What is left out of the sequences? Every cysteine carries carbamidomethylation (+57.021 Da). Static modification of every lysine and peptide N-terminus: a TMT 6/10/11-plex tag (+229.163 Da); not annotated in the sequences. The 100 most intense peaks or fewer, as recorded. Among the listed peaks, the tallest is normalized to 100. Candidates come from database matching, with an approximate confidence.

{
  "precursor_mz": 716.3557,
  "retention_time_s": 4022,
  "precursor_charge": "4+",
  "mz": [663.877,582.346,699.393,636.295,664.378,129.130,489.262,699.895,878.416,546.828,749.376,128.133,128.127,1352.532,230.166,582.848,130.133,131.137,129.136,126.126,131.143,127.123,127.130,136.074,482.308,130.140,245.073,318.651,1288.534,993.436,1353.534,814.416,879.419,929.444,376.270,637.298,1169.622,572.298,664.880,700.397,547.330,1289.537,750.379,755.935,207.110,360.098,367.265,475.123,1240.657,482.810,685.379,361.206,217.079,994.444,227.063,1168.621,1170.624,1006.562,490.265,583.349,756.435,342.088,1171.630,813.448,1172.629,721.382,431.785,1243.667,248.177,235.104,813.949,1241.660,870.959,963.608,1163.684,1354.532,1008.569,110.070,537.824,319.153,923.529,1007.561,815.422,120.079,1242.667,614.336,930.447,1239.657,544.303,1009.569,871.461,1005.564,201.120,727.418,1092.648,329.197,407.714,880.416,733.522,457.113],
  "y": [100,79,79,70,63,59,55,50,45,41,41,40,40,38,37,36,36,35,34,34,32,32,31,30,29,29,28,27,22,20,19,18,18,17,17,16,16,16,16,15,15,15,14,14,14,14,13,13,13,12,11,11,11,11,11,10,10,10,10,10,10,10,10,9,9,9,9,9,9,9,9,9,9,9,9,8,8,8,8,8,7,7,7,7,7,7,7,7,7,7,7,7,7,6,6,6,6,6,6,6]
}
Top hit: MQM[+15.9949]LEDEDDLAYAETEKK [0.99]
Chemical formula: C114[13C]12H203N24[15N]3O43S2 | Precursor error: -12.1 ppm | Cleavages seen: 17 of 17 | Protein match: Cytoplasmic dynein 1 heavy chain 1 (Dync1h1, Q9JHU4) | Residues: 4344-4361
Assigned peaks:
* 126.126 = tag reporter
* 127.123 = tag reporter
* 127.130 = tag reporter
* 128.127 = tag reporter
* 128.133 = tag reporter
* 129.130 = tag reporter
* 129.136 = tag reporter
* 130.133 = tag reporter
* 130.140 = tag reporter
* 131.137 = tag reporter
* 131.143 = tag reporter
* 136.074 = imm Y
* 207.110 = int AY-CO
* 217.079 = int ED-CO
* 227.063 = int ED-H2O
* 230.166 = tag ion
* 235.104 = int AY
* 245.073 = int ED
* 342.088 = int DED-H2O
* 360.098 = int DED
* 361.206 = b1
* 367.265 = y2(2+)
* 376.270 = y1
* 431.785 = y3(2+)
* 475.123 = int DEDD
* 482.308 = y4(2+)
* 482.810 = y4(2+)+i
* 489.262 = b2
* 490.265 = b2+i
* 537.824 = y5-H2O(2+)
* 546.828 = y5(2+)
* 547.330 = y5(2+)+i
* 572.298 = b3-CH4SO
* 582.346 = y6(2+)
* 582.848 = y6(2+)+i
* 583.349 = y6(2+)+2i
* 636.295 = b3
* 637.298 = b3+i
* 663.877 = y7(2+)
* 664.378 = y7(2+)+i
* 664.880 = y7(2+)+2i
* 685.379 = b4-CH4SO
* 699.393 = y8(2+)
* 699.895 = y8(2+)+i
* 700.397 = y8(2+)+2i
* 721.382 = a4
* 733.522 = y2
* 749.376 = b4
* 750.379 = b4+i
* 755.935 = y9(2+)
* 756.435 = y9(2+)+i
* 813.448 = y10(2+)
* 813.949 = y10(2+)+i
* 814.416 = b5-CH4SO
* 815.422 = b5-CH4SO+i
* 870.959 = y11(2+)
* 871.461 = y11(2+)+i
* 878.416 = b5
* 879.419 = b5+i
* 880.416 = b5+2i
* 929.444 = b6-CH4SO
* 930.447 = b6-CH4SO+i
* 963.608 = y4
* 993.436 = b6
* 994.444 = b6+i
* 1092.648 = y5
* 1163.684 = y6
* 1288.534 = b9-CH4SO
* 1289.537 = b9-CH4SO+i
* 1352.532 = b9
* 1353.534 = b9+i
* 1354.532 = b9+2i

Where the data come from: Source species: Mus musculus. Sample conditions: run type: fraction series; material: striatum; mixed conditions: vehicle + L-dopa and sitagliptin + L-dopa; fraction: fraction 05. Proteins were proteolysed with trypsin. The instrument in this experiment was Orbitrap Exploris 240; ions were fragmented by HCD.